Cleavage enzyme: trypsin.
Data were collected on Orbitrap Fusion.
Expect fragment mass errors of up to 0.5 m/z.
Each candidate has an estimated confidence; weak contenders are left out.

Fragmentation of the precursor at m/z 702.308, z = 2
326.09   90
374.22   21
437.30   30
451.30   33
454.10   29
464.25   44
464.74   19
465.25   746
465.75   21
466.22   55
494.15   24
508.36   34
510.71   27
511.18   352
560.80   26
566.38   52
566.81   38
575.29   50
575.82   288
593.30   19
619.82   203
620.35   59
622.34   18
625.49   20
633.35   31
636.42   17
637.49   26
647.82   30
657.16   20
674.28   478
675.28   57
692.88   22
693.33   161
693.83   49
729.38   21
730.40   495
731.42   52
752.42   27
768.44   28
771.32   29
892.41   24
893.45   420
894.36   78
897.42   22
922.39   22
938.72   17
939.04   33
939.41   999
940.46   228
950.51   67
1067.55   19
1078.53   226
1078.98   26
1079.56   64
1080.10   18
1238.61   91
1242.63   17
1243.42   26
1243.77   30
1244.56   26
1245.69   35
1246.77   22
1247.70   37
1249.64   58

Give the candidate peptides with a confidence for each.
(tmtpro)-C(cam)PPAYGQC(cam)M(ox)
Reliability: very high

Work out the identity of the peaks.
326.09: y2, 437.30: a1, 454.10: y3, 465.25: b1, 494.15: y4-NH3, 511.18: y4, 657.16: y5-NH3, 674.28: y5, 675.28: y5 13C, 693.33: precursor-H2O++, 730.40: b4, 731.42: b4 13C, 893.45: b5, 894.36: b5 13C, 922.39: y8-NH3, 939.41: y8, 940.46: y8 13C, 950.51: b6, 1078.53: b7, 1238.61: b8

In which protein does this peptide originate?
WAP four-disulfide core domain protein 5 (SLPI, A0A5F7ZQ54), residues 89 to 97; the same sequence is also encoded elsewhere (other genes: 1).